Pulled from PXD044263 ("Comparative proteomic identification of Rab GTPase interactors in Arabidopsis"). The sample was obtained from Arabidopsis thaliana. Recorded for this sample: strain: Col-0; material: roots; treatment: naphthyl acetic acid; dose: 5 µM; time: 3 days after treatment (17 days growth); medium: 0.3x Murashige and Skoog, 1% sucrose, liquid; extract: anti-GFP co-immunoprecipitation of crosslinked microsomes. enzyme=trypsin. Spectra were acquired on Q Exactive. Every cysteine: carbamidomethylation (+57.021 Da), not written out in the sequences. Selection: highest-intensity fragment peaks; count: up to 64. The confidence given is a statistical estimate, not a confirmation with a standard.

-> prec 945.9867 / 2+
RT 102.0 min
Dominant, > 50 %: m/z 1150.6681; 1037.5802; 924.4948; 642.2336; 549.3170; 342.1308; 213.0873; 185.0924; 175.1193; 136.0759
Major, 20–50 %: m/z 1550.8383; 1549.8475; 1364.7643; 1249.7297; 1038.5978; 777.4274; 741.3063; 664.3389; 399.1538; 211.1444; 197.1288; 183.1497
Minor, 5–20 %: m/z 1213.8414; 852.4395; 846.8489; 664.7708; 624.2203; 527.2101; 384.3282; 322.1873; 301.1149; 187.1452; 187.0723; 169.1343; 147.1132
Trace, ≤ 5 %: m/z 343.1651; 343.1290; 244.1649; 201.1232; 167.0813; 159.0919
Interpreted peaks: 175.12 y1+ +R, 322.19 y2+ +F, 549.32 y4+ +NI, 664.34 y5+ +D, 777.43 y6+ +I, 924.49 y7+ +F, 1037.58 y8+ +L, 1150.67 y9+ +L, 1249.73 y10+ +V, 1364.76 y11+ +D, 1549.85 y13+ +GQ, 213.09 b2+ +(+26)-DA, 342.13 b3+ +E, 399.15 b4+ +G, 527.21 b5+ +Q, 642.23 b6+ +D, 741.31 b7+ +V, 624.22 b6-H2O+, 185.09 a2+, 187.07 internal EG, 301.11 internal GQD, 1550.84 y13+ iso1
Suggested sequence: (+26)-DAEGQDVLLFIDNIFR (0.90)
Calculated mass: 1889.9523 Da
Explained intensity: 77%
Bond coverage: 13 of 15
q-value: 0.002